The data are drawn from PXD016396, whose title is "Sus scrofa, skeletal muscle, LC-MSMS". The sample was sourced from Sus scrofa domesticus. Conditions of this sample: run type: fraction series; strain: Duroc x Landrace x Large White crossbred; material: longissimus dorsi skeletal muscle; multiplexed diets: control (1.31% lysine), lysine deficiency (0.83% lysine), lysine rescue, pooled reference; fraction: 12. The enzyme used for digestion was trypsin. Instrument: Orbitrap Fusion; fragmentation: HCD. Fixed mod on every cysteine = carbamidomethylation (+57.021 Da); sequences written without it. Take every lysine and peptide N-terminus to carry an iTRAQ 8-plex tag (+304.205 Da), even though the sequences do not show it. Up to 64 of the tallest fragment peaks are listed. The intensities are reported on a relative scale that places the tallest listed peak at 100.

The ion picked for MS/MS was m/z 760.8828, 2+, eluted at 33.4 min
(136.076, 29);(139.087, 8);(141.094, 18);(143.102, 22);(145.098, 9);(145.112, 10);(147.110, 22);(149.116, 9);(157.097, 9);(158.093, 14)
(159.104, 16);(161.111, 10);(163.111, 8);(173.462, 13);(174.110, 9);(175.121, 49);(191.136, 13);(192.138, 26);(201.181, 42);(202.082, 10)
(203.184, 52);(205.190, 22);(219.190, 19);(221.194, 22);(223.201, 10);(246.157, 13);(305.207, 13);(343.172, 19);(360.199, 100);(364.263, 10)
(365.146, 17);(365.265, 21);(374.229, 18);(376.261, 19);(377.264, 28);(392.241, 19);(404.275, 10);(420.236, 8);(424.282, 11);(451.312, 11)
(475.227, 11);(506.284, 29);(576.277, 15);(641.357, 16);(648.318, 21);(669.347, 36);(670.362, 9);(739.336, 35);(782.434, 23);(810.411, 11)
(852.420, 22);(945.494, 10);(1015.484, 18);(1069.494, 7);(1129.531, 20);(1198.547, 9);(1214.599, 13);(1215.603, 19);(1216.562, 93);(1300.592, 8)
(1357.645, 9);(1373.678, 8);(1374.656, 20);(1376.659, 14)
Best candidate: SNYLYTDNAR
Reliability: confident
Bond coverage: 9 of 9
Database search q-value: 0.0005
Precursor neutral mass: 1519.751 Da
Matched peaks:
136.08  imm(Y)
158.09  y1-NH3
175.12  y1
246.16  y2
343.17  y3-NH3
360.20  y3
392.24  b1
475.23  y4
506.28  b2
576.28  y5
641.36  a3
669.35  b3
739.34  y6
782.43  b4
852.42  y7
945.49  b5
1015.48  y8
1129.53  y9